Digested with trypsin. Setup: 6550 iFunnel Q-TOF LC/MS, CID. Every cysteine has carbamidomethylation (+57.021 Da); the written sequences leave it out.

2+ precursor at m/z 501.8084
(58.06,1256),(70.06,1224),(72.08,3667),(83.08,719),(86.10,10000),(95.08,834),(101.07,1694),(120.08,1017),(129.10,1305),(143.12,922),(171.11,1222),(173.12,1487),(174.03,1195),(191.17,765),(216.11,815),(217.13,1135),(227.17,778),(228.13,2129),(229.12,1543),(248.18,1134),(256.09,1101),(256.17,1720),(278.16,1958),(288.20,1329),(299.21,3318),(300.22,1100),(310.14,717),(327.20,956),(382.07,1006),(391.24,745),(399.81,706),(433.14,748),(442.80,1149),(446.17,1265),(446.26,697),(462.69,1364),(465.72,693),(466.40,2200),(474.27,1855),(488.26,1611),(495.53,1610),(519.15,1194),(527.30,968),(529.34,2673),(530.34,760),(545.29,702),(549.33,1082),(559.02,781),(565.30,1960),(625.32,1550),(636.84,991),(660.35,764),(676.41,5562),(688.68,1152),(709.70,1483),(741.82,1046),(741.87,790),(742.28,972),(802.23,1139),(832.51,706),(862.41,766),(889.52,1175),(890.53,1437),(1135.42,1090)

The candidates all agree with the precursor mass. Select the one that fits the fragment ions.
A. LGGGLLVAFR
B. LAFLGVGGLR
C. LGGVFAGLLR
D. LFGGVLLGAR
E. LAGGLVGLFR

Candidate C, LGGVFAGLLR. b and y ions matched in the spectrum: 4 for A, 2 for B, 9 for C, 3 for D and 1 for E.

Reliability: 99%
Interpreted peaks: V immonium (72.08), L/I immonium (86.10), F immonium (120.08), a2 (143.12), b2 (171.11), b3 (228.13), y2 (288.20), a4 (299.21), b4 (327.20), b5 (474.27), b6-H2O (527.30), y5 (529.34), y6 (676.41), y8 (832.51), y9 (889.52)